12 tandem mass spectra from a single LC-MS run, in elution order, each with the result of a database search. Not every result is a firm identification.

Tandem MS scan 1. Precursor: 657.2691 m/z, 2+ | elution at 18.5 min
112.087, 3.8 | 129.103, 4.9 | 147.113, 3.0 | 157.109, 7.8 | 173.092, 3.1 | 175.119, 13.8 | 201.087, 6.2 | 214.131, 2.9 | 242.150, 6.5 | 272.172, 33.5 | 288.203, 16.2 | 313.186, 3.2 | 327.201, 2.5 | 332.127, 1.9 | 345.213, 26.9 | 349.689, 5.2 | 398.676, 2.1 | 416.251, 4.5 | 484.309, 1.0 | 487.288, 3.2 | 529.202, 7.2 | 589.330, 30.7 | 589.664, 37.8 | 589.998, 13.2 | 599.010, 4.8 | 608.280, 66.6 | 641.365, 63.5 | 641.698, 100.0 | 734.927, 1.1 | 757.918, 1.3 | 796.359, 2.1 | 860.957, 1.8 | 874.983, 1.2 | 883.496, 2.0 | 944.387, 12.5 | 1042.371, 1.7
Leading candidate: AEMADSNRS[Phospho]PR (medium, 75%) / AEMADS[Phospho]NRSPR (very low, 25%)
The fragments leave the site open.
From protein: DNA (cytosine-5)-methyltransferase 1 (Dnmt1, P13864)
Location: 117-127
Fragment matches (best match): 112.087 (immonium R-NH3), 157.109 (y1-H2O), 173.092 (a2), 175.119 (y1), 201.087 (b2), 272.172 (y2), 332.127 (b3), 349.689 (y6-H3PO4^2), 398.676 (y6^2), 608.280 (parent-H3PO4^2), 944.387 (b9-H3PO4), 1042.371 (b9)

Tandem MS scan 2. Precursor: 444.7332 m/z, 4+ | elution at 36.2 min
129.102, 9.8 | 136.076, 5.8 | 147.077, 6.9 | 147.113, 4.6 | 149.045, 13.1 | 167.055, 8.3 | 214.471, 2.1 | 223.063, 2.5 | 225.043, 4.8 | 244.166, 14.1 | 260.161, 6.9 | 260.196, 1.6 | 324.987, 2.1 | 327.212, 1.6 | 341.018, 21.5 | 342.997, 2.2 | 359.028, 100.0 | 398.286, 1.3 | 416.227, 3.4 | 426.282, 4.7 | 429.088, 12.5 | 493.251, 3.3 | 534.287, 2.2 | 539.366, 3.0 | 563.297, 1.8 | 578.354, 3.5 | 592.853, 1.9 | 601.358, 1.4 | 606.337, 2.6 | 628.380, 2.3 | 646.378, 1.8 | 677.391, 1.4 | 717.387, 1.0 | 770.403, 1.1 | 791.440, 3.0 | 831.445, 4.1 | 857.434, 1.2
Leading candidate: SSNGRQWKPQLGFNR as its M+1 isotope (medium, 80%)
Fragment matches: 147.077 (a2), 416.227 (y7^2), 493.251 (y4), 534.287 (y13^3), 563.297 (y14^3), 606.337 (y5), 831.445 (y7)

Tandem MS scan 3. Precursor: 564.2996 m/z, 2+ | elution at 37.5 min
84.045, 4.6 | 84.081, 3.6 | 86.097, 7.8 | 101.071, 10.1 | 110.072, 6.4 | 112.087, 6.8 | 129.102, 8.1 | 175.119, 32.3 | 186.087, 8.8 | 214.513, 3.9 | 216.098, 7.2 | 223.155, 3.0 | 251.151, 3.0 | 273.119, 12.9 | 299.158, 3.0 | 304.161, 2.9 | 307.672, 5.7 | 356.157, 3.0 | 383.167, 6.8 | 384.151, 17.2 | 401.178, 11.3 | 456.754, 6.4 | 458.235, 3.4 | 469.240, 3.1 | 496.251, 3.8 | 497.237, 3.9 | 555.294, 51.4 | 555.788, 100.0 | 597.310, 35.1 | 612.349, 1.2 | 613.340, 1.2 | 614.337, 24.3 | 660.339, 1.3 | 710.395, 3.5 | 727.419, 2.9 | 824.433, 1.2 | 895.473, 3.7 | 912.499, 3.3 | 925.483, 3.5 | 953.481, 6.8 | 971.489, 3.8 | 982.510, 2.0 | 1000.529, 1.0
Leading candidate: QSGQIPGRER (high, 99%)
Modifications: none
Molecular formula: C45H78N18O16
Precursor mass error: +0.3 ppm
From protein: U2 small nuclear ribonucleoprotein A' (Snrpa1, P57784)
Location: 225-234
Fragment matches: 84.045 (immonium E-H2O), 86.097 (immonium L/I), 101.071 (a1), 112.087 (immonium R-NH3), 175.119 (y1), 186.087 (int. GQ), 216.098 (b2), 273.119 (b3), 299.158 (y5-NH3^2), 304.161 (y2), 307.672 (y5^2), 383.167 (b4-H2O), 384.151 (b4-NH3), 401.178 (b4), 456.754 (y8^2), 496.251 (b5-H2O), 497.237 (b5-NH3), 555.294 (parent-H2O^2), 555.788 (parent-NH3^2), 597.310 (y5-NH3), 614.337 (y5), 710.395 (y6-NH3), 727.419 (y6), 824.433 (b8), 895.473 (y8-NH3), 912.499 (y8), 925.483 (a9), 953.481 (b9), 982.510 (y9-NH3)

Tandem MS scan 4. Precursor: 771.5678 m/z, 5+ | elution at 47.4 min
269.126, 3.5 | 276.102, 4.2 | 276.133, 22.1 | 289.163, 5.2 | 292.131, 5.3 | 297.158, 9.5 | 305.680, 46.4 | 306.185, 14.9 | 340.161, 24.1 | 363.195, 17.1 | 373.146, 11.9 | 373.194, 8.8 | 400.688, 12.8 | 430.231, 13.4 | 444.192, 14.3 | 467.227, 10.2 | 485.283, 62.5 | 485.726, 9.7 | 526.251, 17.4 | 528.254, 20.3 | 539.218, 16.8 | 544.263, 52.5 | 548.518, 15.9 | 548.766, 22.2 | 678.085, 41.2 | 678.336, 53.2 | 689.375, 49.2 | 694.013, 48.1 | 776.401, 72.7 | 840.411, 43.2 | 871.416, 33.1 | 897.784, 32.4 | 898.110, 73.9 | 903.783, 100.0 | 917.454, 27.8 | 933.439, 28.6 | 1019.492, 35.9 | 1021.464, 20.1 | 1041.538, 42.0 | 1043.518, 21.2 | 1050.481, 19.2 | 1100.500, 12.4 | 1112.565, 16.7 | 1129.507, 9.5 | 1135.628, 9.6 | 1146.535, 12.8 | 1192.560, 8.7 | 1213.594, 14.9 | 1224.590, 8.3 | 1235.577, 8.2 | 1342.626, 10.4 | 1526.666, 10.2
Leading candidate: RGWGSPAQNTGTGLSSVEWNKLPSNQHSNDSANGNGK as its M+1 isotope (low, 60%)
Fragment matches: 297.158 (int. PAQ), 526.251 (b5-H2O), 528.254 (b10^2), 544.263 (b5), 776.401 (b22^3), 840.411 (b8), 933.439 (y27^3), 1213.594 (b12), 1235.577 (y23^2), 1526.666 (y15)

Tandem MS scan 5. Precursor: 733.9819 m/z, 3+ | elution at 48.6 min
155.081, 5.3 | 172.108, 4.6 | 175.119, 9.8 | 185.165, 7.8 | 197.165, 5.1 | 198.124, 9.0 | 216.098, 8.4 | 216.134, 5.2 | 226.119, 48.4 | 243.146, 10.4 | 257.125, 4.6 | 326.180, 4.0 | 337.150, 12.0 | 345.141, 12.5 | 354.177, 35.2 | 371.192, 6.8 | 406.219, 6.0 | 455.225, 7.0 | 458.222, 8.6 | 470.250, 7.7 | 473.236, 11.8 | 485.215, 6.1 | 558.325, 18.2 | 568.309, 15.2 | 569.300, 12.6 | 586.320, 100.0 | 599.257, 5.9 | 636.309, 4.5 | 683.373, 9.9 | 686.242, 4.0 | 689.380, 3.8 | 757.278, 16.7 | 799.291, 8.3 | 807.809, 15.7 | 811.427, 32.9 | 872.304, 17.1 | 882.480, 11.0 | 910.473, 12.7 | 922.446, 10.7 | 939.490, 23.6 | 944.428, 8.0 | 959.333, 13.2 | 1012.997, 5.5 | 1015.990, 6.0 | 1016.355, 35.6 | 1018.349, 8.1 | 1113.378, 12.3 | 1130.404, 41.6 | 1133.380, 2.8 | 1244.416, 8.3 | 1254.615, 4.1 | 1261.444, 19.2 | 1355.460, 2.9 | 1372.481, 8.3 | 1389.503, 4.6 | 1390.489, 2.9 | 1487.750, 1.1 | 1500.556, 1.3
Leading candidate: none found

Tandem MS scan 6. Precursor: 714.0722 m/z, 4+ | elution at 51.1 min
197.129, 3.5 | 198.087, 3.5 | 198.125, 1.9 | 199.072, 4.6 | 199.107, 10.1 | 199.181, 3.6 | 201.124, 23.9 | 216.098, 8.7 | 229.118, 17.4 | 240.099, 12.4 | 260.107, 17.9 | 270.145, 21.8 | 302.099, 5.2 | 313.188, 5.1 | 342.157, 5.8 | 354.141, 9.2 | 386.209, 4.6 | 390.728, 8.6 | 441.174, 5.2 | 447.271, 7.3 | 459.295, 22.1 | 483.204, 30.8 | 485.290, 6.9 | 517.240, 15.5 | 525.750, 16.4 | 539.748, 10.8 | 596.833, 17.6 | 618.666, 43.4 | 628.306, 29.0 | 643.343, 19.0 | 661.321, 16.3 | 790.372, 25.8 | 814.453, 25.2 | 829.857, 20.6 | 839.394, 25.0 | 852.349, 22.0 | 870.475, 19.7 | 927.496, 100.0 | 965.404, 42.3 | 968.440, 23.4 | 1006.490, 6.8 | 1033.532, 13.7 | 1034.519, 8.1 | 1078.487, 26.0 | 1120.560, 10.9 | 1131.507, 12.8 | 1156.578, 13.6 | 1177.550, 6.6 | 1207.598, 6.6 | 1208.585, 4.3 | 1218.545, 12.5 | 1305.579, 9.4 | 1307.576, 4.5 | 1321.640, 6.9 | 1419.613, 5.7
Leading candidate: MQKEFGEDLVEQNSSYVQDS[Phospho]PSKK (fairly high, 95%)
Modifications: phosphorylation on S20
Molecular formula: C118H186N31O47PS
Precursor mass error: +0.7 ppm
From protein: mRNA cap guanine-N(7) methyltransferase (Rnmt, Q9D0L8)
Location: 45-68
Fragment matches: 201.124 (int. DL-CO), 229.118 (int. DL), 260.107 (b2), 302.099 (int. GED), 313.188 (int. PSK), 386.209 (y7-H3PO4^2), 459.295 (y4), 483.204 (b8^2), 517.240 (b4), 539.748 (b9^2), 643.343 (y6-H3PO4), 661.321 (y12-H3PO4^2), 829.857 (y14-H2O^2), 852.349 (y7-NH3), 870.475 (y8-H3PO4), 965.404 (b8), 968.440 (y8), 1033.532 (y9-H3PO4), 1078.487 (b9), 1120.560 (y10-H3PO4), 1131.507 (y9), 1177.550 (b10), 1207.598 (y11-H3PO4), 1218.545 (y10), 1305.579 (y11), 1321.640 (y12-H3PO4), 1419.613 (y12)

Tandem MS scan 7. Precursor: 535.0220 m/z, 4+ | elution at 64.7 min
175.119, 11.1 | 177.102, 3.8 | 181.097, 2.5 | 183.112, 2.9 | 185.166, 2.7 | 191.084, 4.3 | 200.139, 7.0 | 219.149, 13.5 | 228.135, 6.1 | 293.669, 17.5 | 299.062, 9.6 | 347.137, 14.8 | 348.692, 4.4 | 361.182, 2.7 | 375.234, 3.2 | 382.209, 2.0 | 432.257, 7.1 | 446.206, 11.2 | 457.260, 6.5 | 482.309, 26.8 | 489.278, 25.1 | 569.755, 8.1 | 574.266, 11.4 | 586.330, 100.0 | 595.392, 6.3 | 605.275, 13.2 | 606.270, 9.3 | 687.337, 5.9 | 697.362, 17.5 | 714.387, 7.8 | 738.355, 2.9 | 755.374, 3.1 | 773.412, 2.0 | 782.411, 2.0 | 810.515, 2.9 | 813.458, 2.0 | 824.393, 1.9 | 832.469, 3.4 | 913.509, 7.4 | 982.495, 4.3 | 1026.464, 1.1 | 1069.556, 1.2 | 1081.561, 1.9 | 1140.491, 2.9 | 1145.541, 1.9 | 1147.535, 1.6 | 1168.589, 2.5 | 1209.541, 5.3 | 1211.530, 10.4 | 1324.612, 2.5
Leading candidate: no confident match

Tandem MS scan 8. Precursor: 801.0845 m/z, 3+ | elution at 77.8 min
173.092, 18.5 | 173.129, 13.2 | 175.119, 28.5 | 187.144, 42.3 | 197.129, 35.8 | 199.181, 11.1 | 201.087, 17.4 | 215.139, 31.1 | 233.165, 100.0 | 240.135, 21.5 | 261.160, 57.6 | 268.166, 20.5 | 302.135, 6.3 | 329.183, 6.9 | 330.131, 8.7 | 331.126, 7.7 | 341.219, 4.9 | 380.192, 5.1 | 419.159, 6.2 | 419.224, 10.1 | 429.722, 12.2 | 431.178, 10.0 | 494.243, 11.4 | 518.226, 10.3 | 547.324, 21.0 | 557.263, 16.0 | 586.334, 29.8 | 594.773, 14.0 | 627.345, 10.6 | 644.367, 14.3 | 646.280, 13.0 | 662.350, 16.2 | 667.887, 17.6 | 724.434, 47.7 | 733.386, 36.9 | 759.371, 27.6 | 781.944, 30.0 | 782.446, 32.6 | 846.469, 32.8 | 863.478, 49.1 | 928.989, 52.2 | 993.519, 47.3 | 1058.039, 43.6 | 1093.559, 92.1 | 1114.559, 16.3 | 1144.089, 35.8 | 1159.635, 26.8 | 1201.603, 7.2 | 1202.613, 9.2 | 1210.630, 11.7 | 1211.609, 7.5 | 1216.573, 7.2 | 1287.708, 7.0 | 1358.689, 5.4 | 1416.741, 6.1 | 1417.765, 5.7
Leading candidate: ITAEEMYDIFGKYGPIRQIR as its M+1 isotope (high, 99%)
Modifications: none
Molecular formula: C109H170N28O31S
From protein: Splicing factor 3B subunit 6 (Sf3b6, P59708)
Location: 30-49
Fragment matches: 173.092 (int. TA), 175.119 (y1), 187.144 (a2), 197.129 (b2-H2O), 201.087 (int. AE), 215.139 (b2), 233.165 (int. IF-CO), 261.160 (int. IF), 268.166 (b3-H2O), 302.135 (int. TAE), 330.131 (int. AEE), 431.178 (int. TAEE), 667.887 (y11^2), 724.434 (y12^2), 781.944 (y13^2), 782.446 (y13^2+i), 863.478 (y14^2), 928.989 (y15^2), 993.519 (y16^2), 1058.039 (y17^2), 1093.559 (y18^2), 1144.089 (y19^2)

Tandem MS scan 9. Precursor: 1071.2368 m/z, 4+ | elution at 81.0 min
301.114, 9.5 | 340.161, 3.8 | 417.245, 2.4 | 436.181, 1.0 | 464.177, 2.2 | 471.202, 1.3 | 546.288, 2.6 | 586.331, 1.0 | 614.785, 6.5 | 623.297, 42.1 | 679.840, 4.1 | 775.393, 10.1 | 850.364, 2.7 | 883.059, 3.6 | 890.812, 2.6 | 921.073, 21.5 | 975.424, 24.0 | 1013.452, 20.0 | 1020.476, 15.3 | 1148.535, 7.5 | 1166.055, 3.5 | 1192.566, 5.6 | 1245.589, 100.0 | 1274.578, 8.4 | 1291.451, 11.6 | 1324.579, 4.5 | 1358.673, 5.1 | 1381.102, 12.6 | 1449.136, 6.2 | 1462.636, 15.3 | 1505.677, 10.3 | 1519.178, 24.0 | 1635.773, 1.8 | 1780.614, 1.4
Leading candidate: [Acetyl]-SNGYEDHMAEDCRDDIGRTNLIVNYLPQNMTQEELR (very low, 35%)
Fragment matches: 301.114 (b3), 340.161 (int. PQN), 417.245 (y3), 436.181 (a4), 464.177 (b4), 471.202 (int. PQNM), 546.288 (y4), 614.785 (y10-NH3^2), 623.297 (y10^2), 679.840 (y11^2), 775.393 (y6), 883.059 (b23^3), 890.812 (b15^2), 921.073 (b24^3), 975.424 (b25^3), 1020.476 (y8), 1148.535 (y9), 1245.589 (y10), 1291.451 (b11), 1358.673 (y11), 1381.102 (b24^2), 1462.636 (b25^2), 1519.178 (b26^2), 1635.773 (y13), 1780.614 (b15)

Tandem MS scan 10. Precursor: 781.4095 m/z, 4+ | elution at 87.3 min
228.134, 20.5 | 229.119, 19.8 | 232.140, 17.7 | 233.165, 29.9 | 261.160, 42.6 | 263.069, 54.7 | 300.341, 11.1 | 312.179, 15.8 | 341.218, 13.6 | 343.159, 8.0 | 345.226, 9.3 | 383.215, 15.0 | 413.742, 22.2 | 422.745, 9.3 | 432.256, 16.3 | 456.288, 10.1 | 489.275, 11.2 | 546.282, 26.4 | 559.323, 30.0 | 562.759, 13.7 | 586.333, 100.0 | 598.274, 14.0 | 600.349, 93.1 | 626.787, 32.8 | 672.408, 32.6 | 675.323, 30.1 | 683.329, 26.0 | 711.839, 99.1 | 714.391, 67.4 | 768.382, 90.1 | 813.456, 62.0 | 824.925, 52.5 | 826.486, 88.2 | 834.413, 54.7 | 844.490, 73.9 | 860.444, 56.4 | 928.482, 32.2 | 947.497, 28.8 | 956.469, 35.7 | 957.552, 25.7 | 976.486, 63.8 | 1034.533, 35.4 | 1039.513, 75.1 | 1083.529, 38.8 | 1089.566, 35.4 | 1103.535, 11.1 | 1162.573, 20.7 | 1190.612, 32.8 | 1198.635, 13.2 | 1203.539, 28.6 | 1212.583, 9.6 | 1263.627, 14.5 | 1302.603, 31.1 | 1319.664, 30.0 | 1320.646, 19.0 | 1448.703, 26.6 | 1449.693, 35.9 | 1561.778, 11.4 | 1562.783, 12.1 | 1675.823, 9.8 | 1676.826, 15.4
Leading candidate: TRTSIIATISPASFNLEETLSTLEYAHR as its M+1 isotope (high, 98%)
Modifications: none
Molecular formula: C137H221N37O46
From protein: Kinesin-like protein KIF11 (Kif11, Q6P9P6)
Location: 327-354
Fragment matches: 312.179 (y2), 343.159 (int. SPAS), 383.215 (y3), 413.742 (b8-H2O^2), 422.745 (b8^2), 546.282 (y4), 559.323 (b5), 672.408 (b6), 675.323 (y5), 826.486 (b8-H2O), 844.490 (b8), 976.486 (y8), 1039.513 (y18^2), 1089.566 (y9), 1190.612 (y10), 1319.664 (y11), 1448.703 (y12), 1561.778 (y13), 1562.783 (y13+i), 1675.823 (y14), 1676.826 (y14+i)

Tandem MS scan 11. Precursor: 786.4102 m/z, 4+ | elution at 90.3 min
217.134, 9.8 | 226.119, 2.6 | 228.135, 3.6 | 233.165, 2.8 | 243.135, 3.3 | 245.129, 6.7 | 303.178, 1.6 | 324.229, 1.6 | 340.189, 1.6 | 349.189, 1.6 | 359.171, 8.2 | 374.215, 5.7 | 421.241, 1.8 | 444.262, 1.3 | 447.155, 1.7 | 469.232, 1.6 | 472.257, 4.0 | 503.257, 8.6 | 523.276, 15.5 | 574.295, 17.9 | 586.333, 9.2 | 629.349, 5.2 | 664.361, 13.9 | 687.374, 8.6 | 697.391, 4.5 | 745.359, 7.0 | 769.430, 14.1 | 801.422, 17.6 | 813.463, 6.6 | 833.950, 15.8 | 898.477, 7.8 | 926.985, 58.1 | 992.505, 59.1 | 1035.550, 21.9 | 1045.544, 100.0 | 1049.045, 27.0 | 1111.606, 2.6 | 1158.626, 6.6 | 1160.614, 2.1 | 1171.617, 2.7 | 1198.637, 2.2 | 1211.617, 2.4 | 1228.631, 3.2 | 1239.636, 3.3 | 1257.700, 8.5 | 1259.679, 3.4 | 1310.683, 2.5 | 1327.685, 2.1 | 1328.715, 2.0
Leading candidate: GRMTLADIERIAPLEEGMLPFNLAEAQR as its M+1 isotope (high, 99%)
Modifications: none
Molecular formula: C136H225N39O42S2
From protein: Electrogenic aspartate/glutamate antiporter SLC25A13, mitochondrial (Slc25a13, Q9QXX4)
Location: 283-310
Fragment matches: 217.134 (int. PF-CO), 228.135 (int. NL), 243.135 (int. IE), 245.129 (int. PF), 303.178 (y2), 340.189 (int. PLE), 359.171 (int. PFN), 374.215 (y3), 447.155 (int. EEGM), 469.232 (int. PLEE), 472.257 (int. LPFN), 503.257 (y4), 523.276 (y9^2), 574.295 (y5), 664.361 (b12^2), 687.374 (y6), 745.359 (b7), 769.430 (b14^2), 801.422 (y7), 833.950 (b15^2), 898.477 (b16^2), 926.985 (b17^2), 992.505 (b18^2), 1045.544 (y9), 1049.045 (b19^2), 1158.626 (y10), 1310.683 (b12-NH3)

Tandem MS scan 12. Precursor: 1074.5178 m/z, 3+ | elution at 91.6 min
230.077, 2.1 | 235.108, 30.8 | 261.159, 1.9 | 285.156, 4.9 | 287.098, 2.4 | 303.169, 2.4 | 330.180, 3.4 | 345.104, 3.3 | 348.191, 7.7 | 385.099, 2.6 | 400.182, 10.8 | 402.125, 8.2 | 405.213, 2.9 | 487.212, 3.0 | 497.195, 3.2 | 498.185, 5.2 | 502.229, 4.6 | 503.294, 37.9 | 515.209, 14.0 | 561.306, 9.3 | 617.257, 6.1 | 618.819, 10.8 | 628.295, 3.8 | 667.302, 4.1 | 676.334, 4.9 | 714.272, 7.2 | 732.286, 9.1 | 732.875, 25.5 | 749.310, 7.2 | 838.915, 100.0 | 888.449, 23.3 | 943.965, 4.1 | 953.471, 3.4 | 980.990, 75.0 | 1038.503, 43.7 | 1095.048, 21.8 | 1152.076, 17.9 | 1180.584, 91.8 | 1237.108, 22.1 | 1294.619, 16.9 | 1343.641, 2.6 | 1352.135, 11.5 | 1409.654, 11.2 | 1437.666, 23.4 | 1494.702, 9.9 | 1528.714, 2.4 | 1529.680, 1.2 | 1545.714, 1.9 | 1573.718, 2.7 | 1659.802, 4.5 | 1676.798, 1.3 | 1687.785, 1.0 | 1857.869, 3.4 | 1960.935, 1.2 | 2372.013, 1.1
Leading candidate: SFLGNDDIGNLDGQVPDLDDLARYDTGAVR (medium, 75%)
Fragment matches: 230.077 (int. ND), 235.108 (b2), 261.159 (int. FL), 285.156 (int. LGN), 287.098 (int. GND), 330.180 (b3-H2O), 345.104 (int. NDD), 348.191 (b3), 400.182 (int. LGND), 402.125 (int. GNDD), 405.213 (b4), 502.229 (b5-NH3), 503.294 (y5), 561.306 (y10^2), 617.257 (b6-NH3), 618.819 (y11^2), 676.334 (y12^2), 732.286 (b7-NH3), 732.875 (y13^2), 749.310 (b7), 838.915 (y15^2), 888.449 (y16^2), 943.965 (y17-NH3^2), 980.990 (y18^2), 1038.503 (y19^2), 1095.048 (y20^2), 1152.076 (y21^2), 1180.584 (y22^2), 1237.108 (y23^2), 1343.641 (y25-NH3^2), 1352.135 (y25^2), 1437.666 (y27^2), 1545.714 (b15), 1659.802 (y15-NH3)

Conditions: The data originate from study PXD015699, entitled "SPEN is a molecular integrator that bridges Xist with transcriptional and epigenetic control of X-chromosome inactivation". Sample origin: Mus musculus. Sample details: material: nuclear extract; extract: GFP-trap immunoprecipitate. The digest was prepared with trypsin. Fragmentation was carried out by HCD, with Q Exactive HF-X as the instrument.